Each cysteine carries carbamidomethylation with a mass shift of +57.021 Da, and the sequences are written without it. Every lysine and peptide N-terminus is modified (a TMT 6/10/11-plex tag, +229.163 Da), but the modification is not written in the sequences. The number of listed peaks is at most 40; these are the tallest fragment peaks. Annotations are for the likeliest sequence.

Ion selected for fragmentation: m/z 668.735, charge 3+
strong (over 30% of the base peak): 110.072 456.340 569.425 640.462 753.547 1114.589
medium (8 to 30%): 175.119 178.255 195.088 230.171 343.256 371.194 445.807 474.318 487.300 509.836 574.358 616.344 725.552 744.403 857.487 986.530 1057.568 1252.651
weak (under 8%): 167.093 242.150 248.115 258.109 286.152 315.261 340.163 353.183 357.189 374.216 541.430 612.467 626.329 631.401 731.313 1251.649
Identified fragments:
y1 +R: 175.119
y3 +AQ: 374.216
y4 +I: 487.300
y5 +E: 616.344
y6 +Q: 744.403
y7 +L: 857.487
y8 +E: 986.530
y9 +A: 1057.568
y10 +G: 1114.589
y11 +H: 1251.649
y11^2: 626.329
b1 +L: 343.256
b2 +L: 456.340
b3 +L: 569.425
b4 +A: 640.462
b5 +L: 753.547
b6^2 +H: 445.807
b7^2 +G: 474.318
b8^2 +A: 509.836
b9^2 +E: 574.358
y2-17: 286.152
y3-17: 357.189
a1: 315.261
a3: 541.430
a4: 612.467
a5: 725.552
int. HG-28: 167.093
int. HG: 195.088
int. LQ: 242.150
int. QE: 258.109
int. ELQ-18: 353.183
int. ELQ: 371.194
immonium H: 110.072
cleaved tag: 230.171
y11+i: 1252.651
Proposed sequence: LLLALHGAELQEIAQR
Probability: 0.99
Other contenders: none found
Mods: only the fixed ones
Formula: C87[13C]4H155N24[15N]O25
Calculated mass: 2003.1730 Da
Share of listed intensity explained: 96%
Backbone bonds with an ion: 14 of 15
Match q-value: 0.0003
Taxon: Desulfitobacterium hafniense
Precursor neutral mass: 2003.183 Da

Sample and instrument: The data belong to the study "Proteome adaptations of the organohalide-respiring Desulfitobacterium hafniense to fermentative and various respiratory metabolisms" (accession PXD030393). Sample origin: Desulfitobacterium hafniense DCB-2. Experimental condition: strain: DCB-2; material: cells; extract: OFF-Gel peptide fraction; fraction: 05. The digestion used trypsin. Mass spectrometer Orbitrap Fusion Lumos, fragmentation HCD.